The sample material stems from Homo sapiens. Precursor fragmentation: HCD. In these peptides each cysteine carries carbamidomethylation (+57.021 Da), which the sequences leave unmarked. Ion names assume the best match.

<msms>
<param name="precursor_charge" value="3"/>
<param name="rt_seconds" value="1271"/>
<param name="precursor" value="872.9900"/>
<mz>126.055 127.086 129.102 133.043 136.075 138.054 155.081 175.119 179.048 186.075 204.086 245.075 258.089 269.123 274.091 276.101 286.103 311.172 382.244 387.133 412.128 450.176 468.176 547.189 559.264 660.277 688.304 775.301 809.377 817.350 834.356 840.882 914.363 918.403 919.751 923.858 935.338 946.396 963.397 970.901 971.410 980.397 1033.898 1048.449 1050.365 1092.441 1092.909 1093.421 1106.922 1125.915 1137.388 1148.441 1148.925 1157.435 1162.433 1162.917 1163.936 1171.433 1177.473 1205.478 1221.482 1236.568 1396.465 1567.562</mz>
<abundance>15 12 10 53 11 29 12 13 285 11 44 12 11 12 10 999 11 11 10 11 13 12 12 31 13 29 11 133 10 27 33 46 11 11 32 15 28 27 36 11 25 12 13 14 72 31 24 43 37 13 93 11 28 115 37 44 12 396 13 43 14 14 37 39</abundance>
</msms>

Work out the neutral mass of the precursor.
The neutral mass is 2615.948 Da, from (m/z − 1.00728) × 3.

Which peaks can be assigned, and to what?
y1 +C at 179.048; y2 +P at 276.101; y6 at 834.356; y7 +E at 963.397; y8 +E at 1092.441; y9 +E at 1221.482; b4 at 547.189; b5 +L at 660.277; b6 +D at 775.301; b7 +C at 935.338; b7++ at 468.176; b9 +SD at 1137.388; b12 +GSD at 1396.465; b17++ at 1050.365; b18++ +I at 1106.922; b19++ +E at 1171.433; y2-H2O at 258.089; y3-H2O at 387.133; b19-H2O++ at 1162.433; b19-NH3++ at 1162.917; a1 at 133.043; internal DE at 245.075; internal ECRI at 559.264

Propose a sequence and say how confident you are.
CDRDLDCSDGSDEEECRIEPC (prob. 98%)

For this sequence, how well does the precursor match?
Calc. m/z 872.9896, error +0.5 ppm.